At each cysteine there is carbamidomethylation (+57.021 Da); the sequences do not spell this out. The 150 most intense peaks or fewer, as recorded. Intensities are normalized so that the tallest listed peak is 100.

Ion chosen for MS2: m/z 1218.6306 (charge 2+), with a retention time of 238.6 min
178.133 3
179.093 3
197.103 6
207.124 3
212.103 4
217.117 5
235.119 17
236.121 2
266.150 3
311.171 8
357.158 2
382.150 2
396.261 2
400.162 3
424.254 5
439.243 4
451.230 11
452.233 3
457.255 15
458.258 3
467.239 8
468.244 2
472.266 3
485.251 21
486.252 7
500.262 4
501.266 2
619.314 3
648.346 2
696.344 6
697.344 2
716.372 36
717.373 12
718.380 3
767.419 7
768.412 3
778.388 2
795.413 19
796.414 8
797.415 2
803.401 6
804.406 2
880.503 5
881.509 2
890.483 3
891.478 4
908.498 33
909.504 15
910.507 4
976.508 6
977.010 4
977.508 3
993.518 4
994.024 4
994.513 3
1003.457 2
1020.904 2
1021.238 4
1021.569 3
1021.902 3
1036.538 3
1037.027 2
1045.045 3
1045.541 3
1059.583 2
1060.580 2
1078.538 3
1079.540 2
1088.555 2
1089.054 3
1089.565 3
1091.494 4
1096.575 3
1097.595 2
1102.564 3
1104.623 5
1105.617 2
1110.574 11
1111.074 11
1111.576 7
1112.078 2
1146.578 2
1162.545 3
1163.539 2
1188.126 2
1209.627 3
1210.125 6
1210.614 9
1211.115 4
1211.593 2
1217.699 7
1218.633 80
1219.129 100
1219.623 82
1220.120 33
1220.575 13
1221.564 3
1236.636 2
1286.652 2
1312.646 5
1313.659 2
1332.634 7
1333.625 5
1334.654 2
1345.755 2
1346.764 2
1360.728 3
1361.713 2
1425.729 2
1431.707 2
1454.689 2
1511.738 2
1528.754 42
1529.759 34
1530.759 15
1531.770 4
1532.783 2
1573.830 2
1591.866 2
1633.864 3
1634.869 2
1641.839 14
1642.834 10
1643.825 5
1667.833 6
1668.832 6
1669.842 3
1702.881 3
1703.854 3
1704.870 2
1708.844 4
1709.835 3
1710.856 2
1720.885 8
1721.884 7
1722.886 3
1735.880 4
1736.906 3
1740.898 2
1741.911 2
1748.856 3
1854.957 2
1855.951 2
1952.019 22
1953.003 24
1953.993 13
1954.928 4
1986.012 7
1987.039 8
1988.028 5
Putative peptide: IFSHPNVLPVLGACQSPPAPHPT - 99%
PTMs: only the fixed ones; Formula: C111H170N30O30S; Calculated mass: 2435.2420 Da; Mass error: +1.9 ppm; Intensity explained: 80%; Neutral mass: 2435.247 Da
Annotated peaks: 217.117: y2, 451.230: y4, 619.314: y6, 716.372: y7, 803.401: y8, 1091.494: y10, 1162.545: y11, 1332.634: y13, 1431.707: y14, 1528.754: y15, 1641.839: y16, 1740.898: y17, 1854.957: y18, 1952.019: y19, 976.508: y19(2+), 1045.045: y20(2+), 1088.555: y21(2+), 485.251: b4, 696.344: b6, 795.413: b7, 908.498: b8, 1104.623: b10, 1345.755: b13, 1633.864: b15, 1720.885: b16, 1986.012: b19, 993.518: b19(2+), 1110.574: b21(2+), 1511.738: y15-17, 467.239: b4-18, 778.388: b7-17, 890.483: b8-18, 891.478: b8-17, 1702.881: b16-18, 1703.854: b16-17, 457.255: a4, 767.419: a7, 880.503: a8, 1209.627: parent-18(2+), 1210.125: parent-17(2+), 1218.633: parent(2+), 207.124: int HP-28, 212.103: int PN, 235.119: int HP, 266.150: int PPA, 311.171: int PNV, 424.254: int PNVL, 500.262: int PPAPH, 236.121: int HP M+1, 452.233: y4 M+1, 458.258: a4 M+1, 468.244: b4-18 M+1, 486.252: b4 M+1, 501.266: int PPAPH M+1, 697.344: b6 M+1, 717.373: y7 M+1, 718.380: y7 M+2, 796.414: b7 M+1, 797.415: b7 M+2, 804.406: y8 M+1, 881.509: a8 M+1, 909.504: b8 M+1, 910.507: b8 M+2, 977.010: y19(2+) M+1, 977.508: y19(2+) M+2, 994.024: b19(2+) M+1, 1045.541: y20(2+) M+1, 1089.054: y21(2+) M+1, 1089.565: y21(2+) M+2, 1105.617: b10 M+1, 1111.074: b21(2+) M+1, 1111.576: b21(2+) M+2, 1112.078: b21(2+) M+3, 1163.539: y11 M+1, 1219.129: parent(2+) M+1, 1219.623: parent(2+) M+2, 1220.120: parent(2+) M+3, 1346.764: b13 M+1, 1529.759: y15 M+1, 1530.759: y15 M+2, 1531.770: y15 M+3, 1634.869: b15 M+1, 1642.834: y16 M+1, 1643.825: y16 M+2, 1704.870: b16-17 M+1, 1721.884: b16 M+1, 1722.886: b16 M+2, 1741.911: y17 M+1, 1855.951: y18 M+1

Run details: The specimen is from Homo sapiens. The sample: material: peripheral blood mononuclear cell nuclear extract; treatment: none (nuclear proteome); extract: nuclear extract, FASP digest; method: label-free, SAX fractionation; fraction: SAX pH 11. Tandem mass spectra were obtained by HCD.